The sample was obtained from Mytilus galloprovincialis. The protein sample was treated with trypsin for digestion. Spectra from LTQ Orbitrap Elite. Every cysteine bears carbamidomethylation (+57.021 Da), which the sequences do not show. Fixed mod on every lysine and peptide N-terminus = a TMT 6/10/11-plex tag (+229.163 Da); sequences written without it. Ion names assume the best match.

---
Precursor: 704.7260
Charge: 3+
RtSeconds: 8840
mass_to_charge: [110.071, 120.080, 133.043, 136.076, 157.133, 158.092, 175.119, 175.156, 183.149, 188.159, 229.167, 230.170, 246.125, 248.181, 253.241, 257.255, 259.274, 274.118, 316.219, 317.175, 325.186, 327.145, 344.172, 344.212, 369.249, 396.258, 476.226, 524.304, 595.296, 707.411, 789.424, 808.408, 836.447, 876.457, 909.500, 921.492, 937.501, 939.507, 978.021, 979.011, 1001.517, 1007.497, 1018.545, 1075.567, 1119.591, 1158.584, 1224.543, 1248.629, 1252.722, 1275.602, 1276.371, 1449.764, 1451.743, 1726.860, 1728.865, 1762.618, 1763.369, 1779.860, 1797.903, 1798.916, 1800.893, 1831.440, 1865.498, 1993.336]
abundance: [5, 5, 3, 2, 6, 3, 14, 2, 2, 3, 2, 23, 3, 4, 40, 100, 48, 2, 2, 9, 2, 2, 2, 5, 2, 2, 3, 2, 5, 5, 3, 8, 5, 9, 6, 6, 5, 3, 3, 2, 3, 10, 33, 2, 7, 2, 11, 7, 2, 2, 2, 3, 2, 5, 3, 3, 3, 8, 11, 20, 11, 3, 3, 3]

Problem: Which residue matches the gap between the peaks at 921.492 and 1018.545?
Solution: It works out to 97.053, which fits proline (P) (residue mass 97.053).

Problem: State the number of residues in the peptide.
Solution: Residue count: 13.

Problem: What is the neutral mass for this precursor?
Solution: By the relation M = (m/z − 1.00728) × 3, M is 2111.156 Da.

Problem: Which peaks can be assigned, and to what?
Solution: y8 at 1018.545 | intact tag at 230.170 | y1 at 175.119 | y6 at 808.408 | y10 at 1248.629 | y9 at 1119.591 | y7 at 921.492 | b1 at 344.212 | imm F at 120.080 | y4 at 595.296 | y1-NH3 at 158.092 | y8-NH3 at 1001.517 | y2-NH3 at 344.172 | imm Y at 136.076 | a1 at 316.219 | int PIN at 325.186

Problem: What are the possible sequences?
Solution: NYKETPINVFSWR
Estimated probability: 99%